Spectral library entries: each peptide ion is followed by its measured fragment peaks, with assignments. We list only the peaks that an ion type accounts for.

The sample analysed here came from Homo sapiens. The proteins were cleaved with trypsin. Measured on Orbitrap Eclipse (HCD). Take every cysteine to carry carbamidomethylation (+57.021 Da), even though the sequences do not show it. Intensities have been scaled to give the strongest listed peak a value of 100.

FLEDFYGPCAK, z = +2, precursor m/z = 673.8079
120.0809 : 100.00 F immonium / 129.1023 : 36.49 y1-H2O / 133.0430 : 39.62 C(cam) immonium / 136.0753 : 30.07 Y immonium / 233.1632 : 68.83 a2 / 261.1592 : 17.51 b2 /
475.2353 : 21.24 y4 / 532.2555 : 46.90 y5 / 695.3163 : 26.55 y6 / 842.3934 : 23.41 y7 / 951.4311 : 18.55 b8-H2O / 957.4233 : 21.00 y8 /
1086.4625 : 51.56 y9
Estimated confidence: firm

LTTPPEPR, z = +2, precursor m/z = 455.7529
171.1124 : 14.07 TP-CO internal / 175.1194 : 18.74 y1 / 181.0977 : 9.77 TP-H2O internal / 187.1438 : 31.03 a2 / 197.1282 : 66.80 b2-H2O / 199.1067 : 10.55 TP internal /
215.1388 : 15.97 b2 / 249.6361 : 12.85 y4(2+) / 272.1715 : 45.90 y2 / 298.1625 : 90.23 y5(2+) / 339.6826 : 16.35 y6-H2O(2+) / 498.2661 : 100.00 y4 /
578.2877 : 6.49 y5-NH3 / 595.3180 : 94.78 y5 / 696.3647 : 58.89 y6 / 797.4164 : 20.03 y7
Estimated confidence: firm

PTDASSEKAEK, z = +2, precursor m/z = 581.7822
129.1017 : 62.49 y1-H2O / 130.0859 : 22.68 y1-NH3 / 147.1122 : 24.99 y1 / 171.1119 : 71.70 a2 / 199.1077 : 42.06 b2 / 258.1438 : 14.22 y2-H2O /
296.1210 : 20.60 b3-H2O / 314.1348 : 27.22 b3 / 347.1927 : 21.64 y3 / 385.1694 : 15.40 b4 / 475.2873 : 18.12 y4 / 533.2546 : 12.91 y10(2+) /
572.7801 : 13.76 prec-H2O(2+) / 691.3501 : 18.91 y6 / 778.3922 : 37.18 y7 / 849.4323 : 46.61 y8 / 964.4537 : 100.00 y9 / 1047.5035 : 18.23 y10-H2O /
1065.5094 : 89.02 y10
Estimated confidence: firm

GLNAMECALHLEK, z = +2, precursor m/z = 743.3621
129.1024 : 5.89 y1-H2O / 130.0861 : 9.67 y1-NH3 / 143.1178 : 62.40 a2 / 147.1127 : 15.16 y1 / 158.0922 : 21.73 NA-CO internal / 171.1127 : 34.13 b2 /
186.0873 : 22.81 NA internal / 251.1502 : 13.46 LH internal / 258.1451 : 9.36 y2-H2O / 276.1553 : 14.15 y2 / 285.1552 : 61.67 b3 / 317.1270 : 7.10 NAM internal /
328.1981 : 10.68 a4 / 356.1917 : 28.61 b4 / 380.1936 : 6.93 HLE internal / 389.2385 : 21.13 y3 / 482.2169 : 5.33 CALH internal / 508.2858 : 5.39 y4-H2O /
526.2990 : 53.66 y4 / 565.7658 : 12.41 y9(2+) / 601.2860 : 5.91 y10(2+) / 639.3799 : 20.34 y5 / 649.7902 : 4.45 y11-NH3(2+) / 658.3075 : 16.26 y11(2+) /
710.4159 : 18.04 y6 / 852.4469 : 4.04 y7-H2O / 870.4492 : 56.30 y7 / 981.4867 : 16.22 y8-H2O / 999.4924 : 100.00 y8 / 1097.4827 : 4.98 b10 /
1112.5308 : 6.03 y9-H2O / 1130.5332 : 89.11 y9 / 1183.5625 : 4.39 y10-H2O / 1201.5706 : 48.10 y10 / 1210.5669 : 6.13 b11 / 1298.5918 : 7.46 y11-NH3 /
1315.6113 : 22.78 y11 / 1339.6173 : 4.57 b12
Estimated confidence: firm

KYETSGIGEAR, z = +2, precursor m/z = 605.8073
175.1193 : 46.21 y1 / 246.1559 : 19.81 y2 / 596.7935 : 25.37 prec-H2O(2+) / 597.3007 : 28.98 prec-NH3(2+) / 689.3554 : 30.74 y7 / 790.4089 : 50.97 y8 /
919.4457 : 95.91 y9 / 1082.5121 : 100.00 y10
Estimated confidence: firm